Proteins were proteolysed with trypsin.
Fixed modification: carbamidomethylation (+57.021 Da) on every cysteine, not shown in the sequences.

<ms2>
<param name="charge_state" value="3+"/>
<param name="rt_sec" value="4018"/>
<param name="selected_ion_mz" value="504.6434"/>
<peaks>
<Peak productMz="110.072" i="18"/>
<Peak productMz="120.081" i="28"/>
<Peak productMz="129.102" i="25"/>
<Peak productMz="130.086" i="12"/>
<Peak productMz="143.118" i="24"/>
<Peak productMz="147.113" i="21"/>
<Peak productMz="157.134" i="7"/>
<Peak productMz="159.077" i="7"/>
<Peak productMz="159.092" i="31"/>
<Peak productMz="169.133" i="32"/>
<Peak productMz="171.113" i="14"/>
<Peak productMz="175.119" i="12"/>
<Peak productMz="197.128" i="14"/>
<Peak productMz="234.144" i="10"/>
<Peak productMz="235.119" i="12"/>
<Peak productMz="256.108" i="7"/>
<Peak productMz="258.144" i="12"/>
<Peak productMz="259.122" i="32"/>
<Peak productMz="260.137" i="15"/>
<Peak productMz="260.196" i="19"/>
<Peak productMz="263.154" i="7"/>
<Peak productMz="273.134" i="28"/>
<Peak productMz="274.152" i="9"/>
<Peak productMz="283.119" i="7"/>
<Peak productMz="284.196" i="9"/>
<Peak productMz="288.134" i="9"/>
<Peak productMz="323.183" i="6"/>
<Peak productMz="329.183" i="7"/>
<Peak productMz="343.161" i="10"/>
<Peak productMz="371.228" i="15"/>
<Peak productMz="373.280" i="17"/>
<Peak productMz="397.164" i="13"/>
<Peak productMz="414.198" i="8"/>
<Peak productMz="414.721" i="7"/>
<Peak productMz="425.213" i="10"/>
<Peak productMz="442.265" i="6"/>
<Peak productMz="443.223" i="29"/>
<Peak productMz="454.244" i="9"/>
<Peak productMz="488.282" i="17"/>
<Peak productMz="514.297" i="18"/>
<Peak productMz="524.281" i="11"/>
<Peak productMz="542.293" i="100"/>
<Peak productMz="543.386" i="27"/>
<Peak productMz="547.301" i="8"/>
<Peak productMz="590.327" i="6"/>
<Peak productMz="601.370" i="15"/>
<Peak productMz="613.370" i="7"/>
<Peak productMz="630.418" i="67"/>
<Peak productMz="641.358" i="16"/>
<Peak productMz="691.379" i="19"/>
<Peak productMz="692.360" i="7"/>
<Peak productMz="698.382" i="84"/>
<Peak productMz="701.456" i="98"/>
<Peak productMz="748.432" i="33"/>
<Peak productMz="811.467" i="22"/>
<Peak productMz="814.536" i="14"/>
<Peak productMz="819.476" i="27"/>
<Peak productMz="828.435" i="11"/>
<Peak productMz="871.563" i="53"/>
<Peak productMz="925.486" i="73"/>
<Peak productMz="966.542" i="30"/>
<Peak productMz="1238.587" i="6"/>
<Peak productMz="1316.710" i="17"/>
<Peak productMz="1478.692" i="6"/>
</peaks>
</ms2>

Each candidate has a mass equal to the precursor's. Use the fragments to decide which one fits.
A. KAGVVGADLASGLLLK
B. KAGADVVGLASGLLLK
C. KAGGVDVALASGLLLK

B fits best. b and y ion matches: 9 for A, 13 for B and 9 for C.

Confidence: near certain
Peak identities: 120.081 (b3-H2O++), 129.102 (y1-H2O), 130.086 (y1-NH3), 143.118 (internal GL-CO), 147.113 (y1), 159.077 (internal AS), 171.113 (internal GL), 258.144 (internal SGL), 260.196 (y2), 284.196 (internal GLL), 329.183 (internal GLAS), 343.161 (internal GADV), 371.228 (internal SGLL), 373.280 (y3), 425.213 (b5-H2O), 443.223 (b5), 514.297 (a6), 524.281 (b6-H2O), 542.293 (b6), 543.386 (y5), 613.370 (a7), 630.418 (y6), 641.358 (b7), 698.382 (b8), 701.456 (y7), 811.467 (b9), 814.536 (y8), 871.563 (y9)